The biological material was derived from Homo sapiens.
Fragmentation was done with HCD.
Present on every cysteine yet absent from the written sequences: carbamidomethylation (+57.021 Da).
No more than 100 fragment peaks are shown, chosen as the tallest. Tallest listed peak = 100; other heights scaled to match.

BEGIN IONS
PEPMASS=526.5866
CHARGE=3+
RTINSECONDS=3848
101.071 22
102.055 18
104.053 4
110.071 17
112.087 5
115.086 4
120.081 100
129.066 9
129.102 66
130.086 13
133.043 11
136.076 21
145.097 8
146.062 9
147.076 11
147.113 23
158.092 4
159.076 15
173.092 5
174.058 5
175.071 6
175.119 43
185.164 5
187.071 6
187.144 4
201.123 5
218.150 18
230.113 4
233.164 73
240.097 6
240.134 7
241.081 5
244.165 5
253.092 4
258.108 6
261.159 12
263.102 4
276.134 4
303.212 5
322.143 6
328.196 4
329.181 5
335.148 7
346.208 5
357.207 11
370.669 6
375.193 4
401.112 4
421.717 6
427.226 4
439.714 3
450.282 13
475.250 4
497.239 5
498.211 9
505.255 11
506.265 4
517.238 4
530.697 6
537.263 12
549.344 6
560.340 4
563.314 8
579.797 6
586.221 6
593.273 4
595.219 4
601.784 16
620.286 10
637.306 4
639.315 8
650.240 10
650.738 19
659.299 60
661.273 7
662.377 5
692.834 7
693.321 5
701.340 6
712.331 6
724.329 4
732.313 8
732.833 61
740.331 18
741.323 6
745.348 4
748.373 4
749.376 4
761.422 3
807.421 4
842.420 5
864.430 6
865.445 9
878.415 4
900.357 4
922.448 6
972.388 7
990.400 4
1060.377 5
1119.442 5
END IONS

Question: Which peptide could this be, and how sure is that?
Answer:
* IFDEERSPEEQAK 99%

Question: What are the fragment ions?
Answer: 101.071 (immonium Q), 102.055 (immonium E), 112.087 (immonium R-NH3), 120.081 (immonium F), 129.102 (y(1)-H2O), 130.086 (y(1)-NH3), 147.113 (y(1)), 201.123 (y(2)-NH3), 218.150 (y(2)), 233.164 (a(2)), 261.159 (b(2)), 328.196 (y(3)-H2O), 329.181 (y(3)-NH3), 346.208 (y(3)), 475.250 (y(4)), 537.263 (y(9)^2+), 593.273 (y(10)-NH3^2+), 601.784 (y(10)^2+), 659.299 (y(11)^2+), 701.340 (y(6)), 732.833 (y(12)^2+)

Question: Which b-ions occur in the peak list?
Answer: b2.

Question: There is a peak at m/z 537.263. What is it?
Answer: You are looking at y(9)^2+ at m/z 537.263, which corresponds to the last 9 residues (ERSPEEQAK), charge 2+.